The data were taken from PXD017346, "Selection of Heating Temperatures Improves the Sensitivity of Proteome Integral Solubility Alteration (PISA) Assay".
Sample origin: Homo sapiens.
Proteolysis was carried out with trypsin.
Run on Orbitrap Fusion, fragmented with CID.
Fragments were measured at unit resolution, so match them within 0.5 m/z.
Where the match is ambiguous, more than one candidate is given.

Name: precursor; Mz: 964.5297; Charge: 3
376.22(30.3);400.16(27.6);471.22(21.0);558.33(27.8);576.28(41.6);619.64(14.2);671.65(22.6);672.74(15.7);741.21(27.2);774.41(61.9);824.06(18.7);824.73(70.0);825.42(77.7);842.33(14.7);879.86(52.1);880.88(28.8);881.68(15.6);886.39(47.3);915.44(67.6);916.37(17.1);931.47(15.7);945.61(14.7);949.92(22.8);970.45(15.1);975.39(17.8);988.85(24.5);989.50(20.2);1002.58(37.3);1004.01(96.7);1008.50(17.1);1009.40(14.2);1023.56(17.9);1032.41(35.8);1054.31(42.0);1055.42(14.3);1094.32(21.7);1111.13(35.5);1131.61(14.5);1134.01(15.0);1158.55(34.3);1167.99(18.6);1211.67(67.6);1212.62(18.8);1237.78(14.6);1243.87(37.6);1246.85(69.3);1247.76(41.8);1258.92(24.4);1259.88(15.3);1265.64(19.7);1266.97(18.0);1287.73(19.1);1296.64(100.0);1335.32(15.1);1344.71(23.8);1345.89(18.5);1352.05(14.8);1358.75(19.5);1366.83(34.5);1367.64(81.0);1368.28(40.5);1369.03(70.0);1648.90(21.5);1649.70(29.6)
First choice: not identified
Measured neutral mass: 2890.567 Da